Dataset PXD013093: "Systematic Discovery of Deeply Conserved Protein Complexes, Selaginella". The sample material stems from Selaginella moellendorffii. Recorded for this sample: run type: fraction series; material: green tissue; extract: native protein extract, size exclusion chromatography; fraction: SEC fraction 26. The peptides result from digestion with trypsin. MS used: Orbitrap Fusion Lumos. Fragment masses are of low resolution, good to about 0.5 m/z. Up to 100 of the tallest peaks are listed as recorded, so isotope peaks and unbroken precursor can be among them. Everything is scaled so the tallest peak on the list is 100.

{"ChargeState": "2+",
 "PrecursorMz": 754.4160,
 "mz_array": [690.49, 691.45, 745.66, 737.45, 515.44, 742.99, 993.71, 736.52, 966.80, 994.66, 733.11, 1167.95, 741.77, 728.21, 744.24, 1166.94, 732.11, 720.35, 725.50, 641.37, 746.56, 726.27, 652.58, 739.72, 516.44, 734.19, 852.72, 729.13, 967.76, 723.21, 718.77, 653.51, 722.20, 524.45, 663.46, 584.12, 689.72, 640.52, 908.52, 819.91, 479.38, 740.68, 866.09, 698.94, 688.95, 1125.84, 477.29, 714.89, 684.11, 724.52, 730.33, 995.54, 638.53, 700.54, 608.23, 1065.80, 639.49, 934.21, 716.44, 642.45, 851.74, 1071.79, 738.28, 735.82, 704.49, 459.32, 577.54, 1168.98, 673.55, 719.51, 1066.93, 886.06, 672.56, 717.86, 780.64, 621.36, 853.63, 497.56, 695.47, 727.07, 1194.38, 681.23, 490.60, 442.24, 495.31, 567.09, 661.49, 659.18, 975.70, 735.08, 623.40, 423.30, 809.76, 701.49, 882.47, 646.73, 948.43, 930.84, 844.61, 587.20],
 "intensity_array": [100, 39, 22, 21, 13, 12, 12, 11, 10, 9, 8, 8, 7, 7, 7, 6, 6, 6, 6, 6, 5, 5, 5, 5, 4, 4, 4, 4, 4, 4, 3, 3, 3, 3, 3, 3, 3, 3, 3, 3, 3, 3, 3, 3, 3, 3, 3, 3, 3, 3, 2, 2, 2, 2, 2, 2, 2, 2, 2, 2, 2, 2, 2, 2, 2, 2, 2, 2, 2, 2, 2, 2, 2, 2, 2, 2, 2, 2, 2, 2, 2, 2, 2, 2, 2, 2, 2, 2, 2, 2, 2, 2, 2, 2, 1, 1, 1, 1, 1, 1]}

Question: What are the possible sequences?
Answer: GANVTVNSLHPGTIK (0.98)

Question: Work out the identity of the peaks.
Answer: {"515.44": "y5", "652.58": "y6", "852.72": "y8", "966.80": "y9", "1065.80": "y10", "1166.94": "y11", "690.49": "y13^2+", "993.71": "b10", "524.45": "b6-H2O", "638.53": "b7-H2O", "725.50": "b8-H2O", "745.66": "prec-H2O^2+", "516.44": "y5 isotope", "853.63": "y8 isotope", "967.76": "y9 isotope", "994.66": "b10 isotope", "1066.93": "y10 isotope"}

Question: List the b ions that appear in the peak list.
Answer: b10.

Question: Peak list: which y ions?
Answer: y5, y6, y8, y9, y10, y11 and y13.

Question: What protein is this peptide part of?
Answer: Uncharacterized protein (SELMODRAFT_421434, D8SF96), residues 226 to 240 (other genes whose proteins hold it: 2).